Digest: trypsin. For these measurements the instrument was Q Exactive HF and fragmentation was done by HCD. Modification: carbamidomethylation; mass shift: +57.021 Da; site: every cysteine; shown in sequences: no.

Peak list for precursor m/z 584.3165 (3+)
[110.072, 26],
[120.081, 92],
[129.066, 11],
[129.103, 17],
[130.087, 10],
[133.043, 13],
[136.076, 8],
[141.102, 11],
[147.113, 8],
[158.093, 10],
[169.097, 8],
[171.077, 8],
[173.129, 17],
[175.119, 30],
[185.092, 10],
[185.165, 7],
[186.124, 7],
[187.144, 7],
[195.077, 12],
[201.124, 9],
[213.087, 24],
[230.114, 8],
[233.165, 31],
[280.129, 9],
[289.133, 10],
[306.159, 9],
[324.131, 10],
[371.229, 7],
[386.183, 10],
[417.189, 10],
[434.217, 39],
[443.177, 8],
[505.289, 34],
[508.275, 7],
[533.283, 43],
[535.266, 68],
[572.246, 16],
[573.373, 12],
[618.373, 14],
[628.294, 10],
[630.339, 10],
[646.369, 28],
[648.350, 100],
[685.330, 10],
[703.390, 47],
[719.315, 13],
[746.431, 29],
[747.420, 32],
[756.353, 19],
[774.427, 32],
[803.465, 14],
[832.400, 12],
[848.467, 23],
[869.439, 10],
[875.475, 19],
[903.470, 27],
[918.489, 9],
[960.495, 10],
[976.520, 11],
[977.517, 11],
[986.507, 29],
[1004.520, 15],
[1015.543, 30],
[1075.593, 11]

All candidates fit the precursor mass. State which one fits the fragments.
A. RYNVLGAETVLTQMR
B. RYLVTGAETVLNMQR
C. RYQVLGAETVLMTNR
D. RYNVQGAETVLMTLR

Choice A, RYNVLGAETVLTQMR. Compare the matched b and y ions: 14 for A, 2 for B, 1 for C and 3 for D.

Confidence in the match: secure, 99%
Ions assigned:
129.066 → int(GA)
136.076 → immonium Y
158.093 → y1-NH3
173.129 → int(TV-CO)
175.119 → y1
201.124 → int(TV)
230.114 → int(TQ)
289.133 → y2-NH3
306.159 → y2
417.189 → b3-NH3
434.217 → b3
505.289 → a4
533.283 → b4
535.266 → y4
618.373 → a5
630.339 → y5-H2O
646.369 → b5
648.350 → y5
703.390 → b6
746.431 → a7
747.420 → y6
774.427 → b7
848.467 → y7
875.475 → a8
903.470 → b8
976.520 → a9
977.517 → y8
986.507 → b9-H2O
1004.520 → b9